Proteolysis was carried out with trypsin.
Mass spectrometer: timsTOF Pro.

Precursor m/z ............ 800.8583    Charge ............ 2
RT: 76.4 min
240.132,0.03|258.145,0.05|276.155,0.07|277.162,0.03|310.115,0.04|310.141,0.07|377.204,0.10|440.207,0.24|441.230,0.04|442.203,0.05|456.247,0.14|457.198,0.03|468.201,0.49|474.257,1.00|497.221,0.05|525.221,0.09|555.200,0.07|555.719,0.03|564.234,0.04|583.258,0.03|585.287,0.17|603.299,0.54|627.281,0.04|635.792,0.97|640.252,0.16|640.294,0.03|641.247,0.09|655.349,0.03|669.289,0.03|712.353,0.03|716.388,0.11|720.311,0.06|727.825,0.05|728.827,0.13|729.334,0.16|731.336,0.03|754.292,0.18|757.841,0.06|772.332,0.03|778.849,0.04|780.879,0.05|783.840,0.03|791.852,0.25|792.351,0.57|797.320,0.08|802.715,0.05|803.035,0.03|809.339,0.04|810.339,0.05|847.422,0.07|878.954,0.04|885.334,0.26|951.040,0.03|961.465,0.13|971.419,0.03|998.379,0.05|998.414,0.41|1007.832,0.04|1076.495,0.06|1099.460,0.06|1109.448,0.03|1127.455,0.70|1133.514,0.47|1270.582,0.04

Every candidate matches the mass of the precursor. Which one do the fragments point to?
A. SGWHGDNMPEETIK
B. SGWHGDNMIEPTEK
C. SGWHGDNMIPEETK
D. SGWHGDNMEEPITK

SGWHGDNMIEPTEK, option B.

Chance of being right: 0.99
Fragment ions:
258.145 → y2-H2O+
276.155 → y2+
310.115 → internal HGD
377.204 → y3+
440.207 → a4+
456.247 → y4-H2O+
468.201 → b4+
474.257 → y4+
525.221 → b5+
555.719 → b10-NH3++
564.234 → b10++
585.287 → y5-H2O+
603.299 → y5+
627.281 → y11-NH3++
635.792 → y11++
640.252 → b6+
716.388 → y6+
720.311 → y12-NH3++
728.827 → y12++
729.334 → y12++ isotope
754.292 → b7+
791.852 → parent-H2O++
792.351 → parent-NH3++
847.422 → y7+
885.334 → b8+
961.465 → y8+
998.414 → b9+
1076.495 → y9+
1099.460 → a10+
1109.448 → b10-H2O+
1127.455 → b10+
1133.514 → y10+
1270.582 → y11+